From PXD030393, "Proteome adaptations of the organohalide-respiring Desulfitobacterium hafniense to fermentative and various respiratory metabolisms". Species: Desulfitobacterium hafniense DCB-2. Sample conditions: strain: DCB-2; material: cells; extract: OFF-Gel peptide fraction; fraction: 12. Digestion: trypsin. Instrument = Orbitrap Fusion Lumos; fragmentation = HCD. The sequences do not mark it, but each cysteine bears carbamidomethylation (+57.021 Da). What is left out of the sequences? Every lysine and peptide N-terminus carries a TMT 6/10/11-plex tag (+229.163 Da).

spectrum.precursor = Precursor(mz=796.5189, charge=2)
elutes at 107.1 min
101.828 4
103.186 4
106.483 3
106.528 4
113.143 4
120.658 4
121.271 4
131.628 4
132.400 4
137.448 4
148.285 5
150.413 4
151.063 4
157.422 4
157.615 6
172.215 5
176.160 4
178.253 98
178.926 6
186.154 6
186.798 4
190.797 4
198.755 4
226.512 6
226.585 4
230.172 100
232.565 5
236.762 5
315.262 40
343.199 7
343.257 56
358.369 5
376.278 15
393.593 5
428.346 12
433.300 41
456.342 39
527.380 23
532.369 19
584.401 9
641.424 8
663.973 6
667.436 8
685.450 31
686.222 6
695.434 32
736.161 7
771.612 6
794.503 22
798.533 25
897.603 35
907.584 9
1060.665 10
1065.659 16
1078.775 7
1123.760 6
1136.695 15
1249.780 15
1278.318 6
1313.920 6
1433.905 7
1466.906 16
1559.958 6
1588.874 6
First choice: IIAGTLVYVGK
Confidence: 99%
Modified residues: only the fixed ones
Chemical formula: C70[13C]8H132N14[15N]2O18
Error: +7.4 ppm
Share of listed intensity explained: 65%
Cleavages seen: 10 of 10
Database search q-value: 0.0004
Taxon: Desulfitobacterium hafniense
Order not fixed by the main ion series: none
Assigned peaks: y1 376.278 | y2 433.300 | y3 532.369 | y4 695.434 | y5 794.503 | y6 907.584 | y8 1065.659 | y9 1136.695 | y10 1249.780 | b1 343.257 | b2 456.342 | b3 527.380 | b4 584.401 | b5 685.450 | b6 798.533 | b7 897.603 | b8 1060.665 | b5-18 667.436 | a1 315.262 | a2 428.346 | int(IAGT) 343.199 | cleaved tag 230.172